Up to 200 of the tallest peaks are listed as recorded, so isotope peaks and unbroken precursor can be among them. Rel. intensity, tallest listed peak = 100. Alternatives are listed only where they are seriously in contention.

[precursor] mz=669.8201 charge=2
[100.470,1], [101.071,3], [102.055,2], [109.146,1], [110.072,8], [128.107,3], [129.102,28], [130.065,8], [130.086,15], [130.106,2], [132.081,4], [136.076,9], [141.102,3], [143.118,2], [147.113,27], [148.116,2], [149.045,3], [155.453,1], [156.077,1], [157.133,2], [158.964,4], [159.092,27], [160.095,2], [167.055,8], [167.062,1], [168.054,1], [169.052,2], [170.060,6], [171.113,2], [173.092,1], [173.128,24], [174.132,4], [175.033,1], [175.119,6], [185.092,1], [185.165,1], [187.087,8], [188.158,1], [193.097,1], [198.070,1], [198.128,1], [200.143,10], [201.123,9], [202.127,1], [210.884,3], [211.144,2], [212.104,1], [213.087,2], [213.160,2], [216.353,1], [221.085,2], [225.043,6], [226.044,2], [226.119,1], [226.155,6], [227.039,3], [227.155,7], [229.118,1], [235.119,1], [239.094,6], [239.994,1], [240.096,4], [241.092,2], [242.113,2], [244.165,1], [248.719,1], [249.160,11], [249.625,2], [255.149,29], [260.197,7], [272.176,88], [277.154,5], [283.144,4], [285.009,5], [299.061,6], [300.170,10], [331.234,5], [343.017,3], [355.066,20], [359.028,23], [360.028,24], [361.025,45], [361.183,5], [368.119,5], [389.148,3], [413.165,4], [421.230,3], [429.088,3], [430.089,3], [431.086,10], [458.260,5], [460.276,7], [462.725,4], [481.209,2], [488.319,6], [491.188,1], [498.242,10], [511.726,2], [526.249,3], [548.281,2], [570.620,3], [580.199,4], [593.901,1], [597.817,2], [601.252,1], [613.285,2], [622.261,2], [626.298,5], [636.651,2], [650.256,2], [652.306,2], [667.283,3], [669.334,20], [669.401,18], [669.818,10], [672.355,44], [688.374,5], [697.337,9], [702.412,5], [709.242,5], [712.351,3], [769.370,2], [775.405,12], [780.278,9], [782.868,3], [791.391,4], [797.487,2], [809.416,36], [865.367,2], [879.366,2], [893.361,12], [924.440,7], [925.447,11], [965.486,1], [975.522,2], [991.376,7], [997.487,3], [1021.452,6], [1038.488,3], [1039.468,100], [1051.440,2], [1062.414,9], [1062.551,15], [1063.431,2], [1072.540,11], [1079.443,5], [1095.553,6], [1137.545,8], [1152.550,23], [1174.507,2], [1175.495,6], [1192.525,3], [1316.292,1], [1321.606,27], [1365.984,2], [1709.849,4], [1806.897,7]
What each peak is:
147.113  y1 +K
260.197  y2 +L
331.234  y3 +A
460.276  y4 +E
672.355  y6 +PD
809.416  y7 +H
924.440  y8 +D
462.725  y8++
1039.468  y9 +N[Deamidated]
1152.550  y10 +I
300.170  b2 +WI
667.283  b5 +N[Deamidated]DH
879.366  b7 +PD
1079.443  b9 +EA
1192.525  b10 +L
129.102  y1-H2O
130.086  y1-NH3
1021.452  y9-H2O
511.726  y9-NH3++
650.256  b5-NH3
991.376  b8-NH3
1062.414  b9-NH3
1174.507  b10-H2O
1175.495  b10-NH3
272.176  a2
1051.440  a9
669.818  precursor++
185.092  PD-CO internal
201.123  IN[Deamidated]-CO internal
213.087  PD internal
229.118  IN[Deamidated] internal
235.119  HP internal
368.119  N[Deamidated]DH internal
413.165  PDEA internal
526.249  PDEAL internal
102.055  immonium E
110.072  immonium H
159.092  immonium W
130.106  y1-H2O isotope
148.116  y1 isotope
160.095  immonium W isotope
202.127  IN[Deamidated]-CO internal isotope
Peptide call: WIN[Deamidated]DHPDEALK [99%]
Backbone bonds with an ion: 9 of 10
Source protein: ABC uptake transporter, substrate-binding protein (NVIE_024150, A0A060HND3)
Protein positions: 276-286
Taxon: Nitrososphaera viennensis
Precursor neutral mass: 1337.626 Da

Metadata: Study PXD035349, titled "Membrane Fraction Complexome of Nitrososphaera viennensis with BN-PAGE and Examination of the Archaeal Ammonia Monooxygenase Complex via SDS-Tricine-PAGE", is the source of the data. Origin (species): Nitrososphaera viennensis EN76. Sample conditions: strain: EN76; material: membrane fraction; medium: freshwater medium with ammonium chloride and pyruvate; setting: continuous bioreactor culture; extract: n-dodecyl-beta-D-maltoside solubilised membrane proteins, gel bands. The digesting enzyme was trypsin. Instrument used: Q Exactive HF. Charge deconvolution was applied to those fragments whose charge was readable.